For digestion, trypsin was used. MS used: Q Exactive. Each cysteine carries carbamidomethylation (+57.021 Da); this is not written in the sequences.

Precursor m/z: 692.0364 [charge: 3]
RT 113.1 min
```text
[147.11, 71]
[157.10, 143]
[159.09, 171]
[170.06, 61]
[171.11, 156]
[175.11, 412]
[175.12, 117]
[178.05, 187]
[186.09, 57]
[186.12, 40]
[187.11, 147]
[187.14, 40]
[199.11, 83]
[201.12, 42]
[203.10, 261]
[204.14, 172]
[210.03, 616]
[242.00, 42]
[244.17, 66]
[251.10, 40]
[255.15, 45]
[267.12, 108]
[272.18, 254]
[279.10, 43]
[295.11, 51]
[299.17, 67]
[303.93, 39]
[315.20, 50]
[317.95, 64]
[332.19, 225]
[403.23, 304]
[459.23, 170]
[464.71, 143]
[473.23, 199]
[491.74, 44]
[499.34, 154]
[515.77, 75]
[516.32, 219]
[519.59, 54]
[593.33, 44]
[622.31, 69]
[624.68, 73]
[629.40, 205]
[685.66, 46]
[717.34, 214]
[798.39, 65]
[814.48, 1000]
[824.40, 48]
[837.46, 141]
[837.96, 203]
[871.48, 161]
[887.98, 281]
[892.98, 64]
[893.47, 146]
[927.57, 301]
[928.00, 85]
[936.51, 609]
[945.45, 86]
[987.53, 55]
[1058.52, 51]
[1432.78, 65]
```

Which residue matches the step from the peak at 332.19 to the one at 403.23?
Observed difference: 71.04. Matching residue: alanine (A). Residue mass: 71.04.

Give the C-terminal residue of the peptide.
K = lysine.

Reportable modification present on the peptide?
No reportable modification.

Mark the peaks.
y1 147.11
internal LG 171.11
a2 175.11
internal GQ 186.09
y2-H2O 186.12
y2-NH3 187.11
internal TP 199.11
b2 203.10
y2 204.14
internal LGQ 299.17
y7(2+) 315.20
y4 332.19
y5 403.23
b10-H2O(2+) 491.74
y6 516.32
b12-NH3(2+) 622.31
y19(3+) 624.68
y7 629.40
y9 814.48
y17(2+) 837.46
y17(2+) 13C 837.96
y18(2+) 887.98
y10 927.57
y19-NH3(2+) 928.00
y19(2+) 936.51

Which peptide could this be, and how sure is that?
TTPTGGKDQNFLGQLLAGAGK
Conf.: 99%